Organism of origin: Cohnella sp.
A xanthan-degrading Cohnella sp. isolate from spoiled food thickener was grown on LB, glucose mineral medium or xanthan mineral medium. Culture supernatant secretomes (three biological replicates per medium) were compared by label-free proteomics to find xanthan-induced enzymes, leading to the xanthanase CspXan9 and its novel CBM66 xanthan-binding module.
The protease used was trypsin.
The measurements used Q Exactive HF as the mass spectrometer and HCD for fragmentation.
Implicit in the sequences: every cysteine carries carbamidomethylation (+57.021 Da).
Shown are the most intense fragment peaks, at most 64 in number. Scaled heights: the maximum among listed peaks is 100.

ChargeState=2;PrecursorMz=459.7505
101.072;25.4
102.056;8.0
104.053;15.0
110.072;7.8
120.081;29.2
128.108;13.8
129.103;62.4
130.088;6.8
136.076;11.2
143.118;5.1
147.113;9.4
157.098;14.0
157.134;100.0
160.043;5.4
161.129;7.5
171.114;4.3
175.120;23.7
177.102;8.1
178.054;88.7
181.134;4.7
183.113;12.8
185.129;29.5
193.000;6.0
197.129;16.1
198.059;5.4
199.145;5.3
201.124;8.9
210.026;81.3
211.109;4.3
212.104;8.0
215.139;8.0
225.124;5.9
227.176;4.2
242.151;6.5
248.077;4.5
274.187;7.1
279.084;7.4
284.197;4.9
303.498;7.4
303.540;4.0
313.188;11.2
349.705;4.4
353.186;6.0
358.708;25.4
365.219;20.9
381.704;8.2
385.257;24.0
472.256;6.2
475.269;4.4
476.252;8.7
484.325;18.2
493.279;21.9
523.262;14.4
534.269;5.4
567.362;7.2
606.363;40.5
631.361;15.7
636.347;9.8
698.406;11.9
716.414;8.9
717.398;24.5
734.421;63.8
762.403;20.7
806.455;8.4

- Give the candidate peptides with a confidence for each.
  GVMM(+15.99)VPLR
How sure: 98%

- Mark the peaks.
  a_2 (129.103); y_3 (385.257); y_1 (175.120); y_6 (762.403); y_4 (484.325); y_5 (631.361); immonium M (104.053); b_2 (157.098); y_6-CH4SO (698.406); y_6^2 (381.704); y_5-CH4SO (567.362); y_6-CH4SO^2 (349.705)

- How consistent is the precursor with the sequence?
  A theoretical m/z of 459.7486 puts the error at +4.1 ppm.

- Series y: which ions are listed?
  y1, y3, y4, y5 and y6.

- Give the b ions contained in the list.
  b2.

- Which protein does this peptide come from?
  Stalk domain-containing protein (KB449_36155, A0ABT6TU81, Cohnella hashimotonis), residues 133 to 140.